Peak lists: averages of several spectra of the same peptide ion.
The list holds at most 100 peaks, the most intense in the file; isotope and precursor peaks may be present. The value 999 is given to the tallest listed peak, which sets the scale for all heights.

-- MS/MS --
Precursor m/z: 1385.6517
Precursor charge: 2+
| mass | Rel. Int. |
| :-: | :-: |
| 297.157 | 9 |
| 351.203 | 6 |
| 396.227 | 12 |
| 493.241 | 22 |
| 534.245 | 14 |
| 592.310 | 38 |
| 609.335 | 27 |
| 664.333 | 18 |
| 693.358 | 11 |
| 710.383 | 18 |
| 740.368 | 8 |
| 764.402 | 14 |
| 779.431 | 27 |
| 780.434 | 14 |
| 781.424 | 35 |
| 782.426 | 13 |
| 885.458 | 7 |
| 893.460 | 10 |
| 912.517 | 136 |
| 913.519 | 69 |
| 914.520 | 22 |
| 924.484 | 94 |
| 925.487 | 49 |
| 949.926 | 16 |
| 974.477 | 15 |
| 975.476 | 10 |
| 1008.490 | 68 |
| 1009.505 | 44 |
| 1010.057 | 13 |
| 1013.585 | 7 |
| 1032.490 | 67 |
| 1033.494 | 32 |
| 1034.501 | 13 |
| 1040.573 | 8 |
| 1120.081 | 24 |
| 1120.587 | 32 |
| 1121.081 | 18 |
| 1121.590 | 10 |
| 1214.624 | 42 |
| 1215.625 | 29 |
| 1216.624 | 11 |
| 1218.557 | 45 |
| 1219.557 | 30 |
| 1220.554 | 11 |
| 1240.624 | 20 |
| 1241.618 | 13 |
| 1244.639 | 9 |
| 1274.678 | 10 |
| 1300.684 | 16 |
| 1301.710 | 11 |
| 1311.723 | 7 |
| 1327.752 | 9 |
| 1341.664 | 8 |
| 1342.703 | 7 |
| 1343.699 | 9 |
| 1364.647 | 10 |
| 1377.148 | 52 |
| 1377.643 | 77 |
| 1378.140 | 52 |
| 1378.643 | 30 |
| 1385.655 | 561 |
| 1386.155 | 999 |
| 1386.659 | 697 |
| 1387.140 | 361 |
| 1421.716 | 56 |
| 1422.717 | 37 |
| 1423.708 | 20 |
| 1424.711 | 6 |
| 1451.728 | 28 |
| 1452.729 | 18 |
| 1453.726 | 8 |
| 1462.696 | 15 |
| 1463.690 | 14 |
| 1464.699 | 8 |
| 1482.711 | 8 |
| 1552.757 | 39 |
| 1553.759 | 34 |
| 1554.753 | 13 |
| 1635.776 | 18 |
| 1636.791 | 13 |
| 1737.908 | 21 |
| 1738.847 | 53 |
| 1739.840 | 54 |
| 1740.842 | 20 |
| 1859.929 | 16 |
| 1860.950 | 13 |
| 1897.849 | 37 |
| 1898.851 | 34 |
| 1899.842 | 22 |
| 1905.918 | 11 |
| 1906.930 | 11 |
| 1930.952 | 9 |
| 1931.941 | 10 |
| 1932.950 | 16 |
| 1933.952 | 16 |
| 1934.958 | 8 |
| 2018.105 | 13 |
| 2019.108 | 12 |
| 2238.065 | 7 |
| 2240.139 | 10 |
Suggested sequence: RNPVSGEVLWQGNDADAAQVEQAC[Carbamidomethyl]R - high, 90%
PTMs: carbamidomethylation on C24 | Calculated mass: 2769.2889 Da | Bonds covered: 4 of 24 | Protein's organism: Escherichia coli | Order not shown by the fragments: R1-E7, V8-D14, A15-D16, A17-E21, Q22-R25
Identified fragments:
| m/z | ion |
|---|---|
| 534.245 | y4 |
| 740.368 | b7 |
| 1032.490 | y9 |
| 1033.494 | y9 isotope |
| 1034.501 | y9 2nd isotope |
| 1218.557 | y11 |
| 1219.557 | y11 isotope |
| 1220.554 | y11 2nd isotope |
| 1377.148 | prec-NH3++ |
| 1377.643 | prec-NH3++ isotope |
| 1378.140 | prec-NH3++ 2nd isotope |
| 1378.643 | prec-NH3++ 3rd isotope |
| 1385.655 | prec++ |
| 1386.155 | prec++ isotope |
| 1386.659 | prec++ 2nd isotope |
| 1387.140 | prec++ 3rd isotope |
| 1552.757 | b14 |
| 1553.759 | b14 isotope |
| 1554.753 | b14 2nd isotope |
| 1738.847 | b16 |
| 1739.840 | b16 isotope |
| 1740.842 | b16 2nd isotope |

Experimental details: The sample was prepared from Escherichia coli. The method of fragmentation was HCD.